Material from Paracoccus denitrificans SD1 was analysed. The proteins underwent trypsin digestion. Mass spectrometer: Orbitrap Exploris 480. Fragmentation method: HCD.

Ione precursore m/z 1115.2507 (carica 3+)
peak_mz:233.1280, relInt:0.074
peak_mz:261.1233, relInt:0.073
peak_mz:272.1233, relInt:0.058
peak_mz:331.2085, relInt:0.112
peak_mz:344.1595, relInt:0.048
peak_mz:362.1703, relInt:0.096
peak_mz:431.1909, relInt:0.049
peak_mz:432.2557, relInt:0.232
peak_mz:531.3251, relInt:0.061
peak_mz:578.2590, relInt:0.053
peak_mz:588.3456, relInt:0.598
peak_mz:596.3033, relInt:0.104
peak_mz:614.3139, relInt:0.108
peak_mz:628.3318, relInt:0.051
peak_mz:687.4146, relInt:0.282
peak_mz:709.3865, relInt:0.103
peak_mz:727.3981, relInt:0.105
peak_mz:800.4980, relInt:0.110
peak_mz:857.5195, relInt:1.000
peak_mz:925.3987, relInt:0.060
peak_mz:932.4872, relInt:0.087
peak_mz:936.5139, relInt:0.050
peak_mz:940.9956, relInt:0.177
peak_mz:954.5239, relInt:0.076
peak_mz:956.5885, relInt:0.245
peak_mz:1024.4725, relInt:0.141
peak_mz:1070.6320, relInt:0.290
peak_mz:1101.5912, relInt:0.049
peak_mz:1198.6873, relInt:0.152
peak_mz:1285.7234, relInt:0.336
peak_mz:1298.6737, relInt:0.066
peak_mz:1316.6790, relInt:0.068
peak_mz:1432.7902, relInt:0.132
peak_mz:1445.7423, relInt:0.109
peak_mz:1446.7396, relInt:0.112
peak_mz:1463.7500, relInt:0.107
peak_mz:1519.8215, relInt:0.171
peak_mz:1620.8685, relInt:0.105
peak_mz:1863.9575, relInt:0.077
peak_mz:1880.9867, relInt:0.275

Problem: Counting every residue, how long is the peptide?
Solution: The peptide is 33 residues long.

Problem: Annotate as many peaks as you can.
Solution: 331.21 = y3+, 432.26 = y4+, 531.33 = y5+, 588.35 = y6+, 687.41 = y7+, 800.50 = y8+, 857.52 = y9+, 956.59 = y10+, 1070.63 = y11+, 1198.69 = y12+, 1285.72 = y13+, 1432.79 = y14+, 1519.82 = y15+, 1620.87 = y16+, 1880.99 = y18+, 941.00 = y18++, 272.12 = b3+, 614.31 = b7+, 727.40 = b8+, 954.52 = b11+, 1101.59 = b12+, 1316.68 = b14+, 1463.75 = b15+, 1863.96 = y18-NH3+, 932.49 = y18-NH3++, 596.30 = b7-H2O+, 709.39 = b8-H2O+, 936.51 = b11-H2O+, 1298.67 = b14-H2O+, 1445.74 = b15-H2O+, 233.13 = internal-PY-CO, 261.12 = internal-PY, 344.16 = internal-PYT-H2O, 362.17 = internal-PYT, 1446.74 = b15-H2O+ M+1

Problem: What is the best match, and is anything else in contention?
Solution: VDGLGTAIGGLFNTFPYTSFSQNVGLVGVTGVR
Estimated confidence: 0.99
Competing matches: none

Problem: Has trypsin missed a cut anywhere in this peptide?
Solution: There are none.

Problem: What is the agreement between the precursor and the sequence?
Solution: The mass error is +1.6 ppm, as the calculated m/z is 1115.2489.